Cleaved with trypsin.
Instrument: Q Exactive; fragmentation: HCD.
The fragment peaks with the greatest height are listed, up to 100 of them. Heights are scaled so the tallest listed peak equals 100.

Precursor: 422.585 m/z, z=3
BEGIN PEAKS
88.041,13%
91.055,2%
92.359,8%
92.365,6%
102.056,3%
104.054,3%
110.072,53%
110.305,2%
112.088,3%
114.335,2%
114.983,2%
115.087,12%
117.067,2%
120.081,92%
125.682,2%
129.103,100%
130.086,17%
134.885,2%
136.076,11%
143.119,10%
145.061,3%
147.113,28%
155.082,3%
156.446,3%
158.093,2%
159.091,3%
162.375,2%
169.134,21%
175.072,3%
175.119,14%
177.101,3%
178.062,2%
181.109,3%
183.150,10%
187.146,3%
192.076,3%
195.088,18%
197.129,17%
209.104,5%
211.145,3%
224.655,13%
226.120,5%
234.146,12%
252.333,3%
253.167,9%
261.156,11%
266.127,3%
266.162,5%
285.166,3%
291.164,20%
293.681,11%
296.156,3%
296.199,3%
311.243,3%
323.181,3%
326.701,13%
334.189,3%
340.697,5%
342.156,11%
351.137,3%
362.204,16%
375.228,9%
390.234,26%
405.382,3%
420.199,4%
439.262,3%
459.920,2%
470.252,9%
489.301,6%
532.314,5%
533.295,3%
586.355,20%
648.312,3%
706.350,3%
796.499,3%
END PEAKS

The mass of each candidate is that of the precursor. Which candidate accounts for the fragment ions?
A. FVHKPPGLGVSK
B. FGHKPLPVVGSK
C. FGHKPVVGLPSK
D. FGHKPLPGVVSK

The peptide is FGHKPLPVVGSK (B). Looking at matched b and y ions, we get 3 for A, 11 for B, 5 for C and 9 for D.

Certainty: 0.99
Interpreted peaks: 147.113 [y1], 234.146 [y2], 291.164 [y3], 390.234 [y4], 489.301 [y5], 586.355 [y6], 293.681 [y6^2], 796.499 [y8], 342.156 [b3], 470.252 [b4], 340.697 [b6^2], 129.103 [y1-18], 130.086 [y1-17], 285.166 [y6-17^2], 177.101 [a2], 117.067 [internal GS-28], 145.061 [internal GS], 169.134 [internal PV-28], 183.150 [internal PL-28], 195.088 [internal GH], 197.129 [internal PV], 211.145 [internal PL], 266.162 [internal HK], 296.199 [internal PVV], 323.181 [internal GHK], 110.072 [immonium H], 120.081 [immonium F]